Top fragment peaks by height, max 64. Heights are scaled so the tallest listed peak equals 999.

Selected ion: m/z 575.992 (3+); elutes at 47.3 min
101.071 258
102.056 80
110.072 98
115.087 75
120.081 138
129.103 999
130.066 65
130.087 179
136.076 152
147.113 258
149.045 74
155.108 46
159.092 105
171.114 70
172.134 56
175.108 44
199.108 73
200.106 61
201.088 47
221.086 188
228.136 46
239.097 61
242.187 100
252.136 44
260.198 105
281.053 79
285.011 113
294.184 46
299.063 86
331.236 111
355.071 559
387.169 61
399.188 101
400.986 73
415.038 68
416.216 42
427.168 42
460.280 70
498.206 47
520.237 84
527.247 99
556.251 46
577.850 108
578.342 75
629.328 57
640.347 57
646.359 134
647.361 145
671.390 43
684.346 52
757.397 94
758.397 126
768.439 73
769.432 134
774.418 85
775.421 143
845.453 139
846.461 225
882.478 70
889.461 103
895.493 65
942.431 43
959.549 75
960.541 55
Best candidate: IKPTAEQLAQWEALK, 0.99
Calculated mass: 1724.9461 Da | Explained intensity: 42% | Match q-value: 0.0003 | Organism: Saccharomyces cerevisiae | Neutral mass: 1724.954 Da
Peak assignments: 101.07 [immonium Q], 102.06 [immonium E], 129.10 [y1-H2O], 130.09 [y1-NH3], 147.11 [y1], 159.09 [immonium W], 242.19 [b2], 260.20 [y2], 331.24 [y3], 387.17 [int. WEA], 399.19 [int. PTAE], 460.28 [y4], 527.25 [int. PTAEQ], 629.33 [y5-NH3], 646.36 [y5], 757.40 [y6-NH3], 774.42 [y6], 845.45 [y7]

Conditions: Organism(s): Saccharomyces cerevisiae. The study screens AMPylated (and phosphorylated) proteins in yeast mitochondria from wild-type cells and cells lacking the SelO-family AMPylase Fmp40. Percoll-purified mitochondria from both strains were analysed label-free, alongside Trx3-myc pull-downs from both backgrounds. A role for Atp16 serine 29 modification in ATP synthase coupling was then tested with point mutants. Protease used: trypsin. For these spectra the fragmentation method was HCD.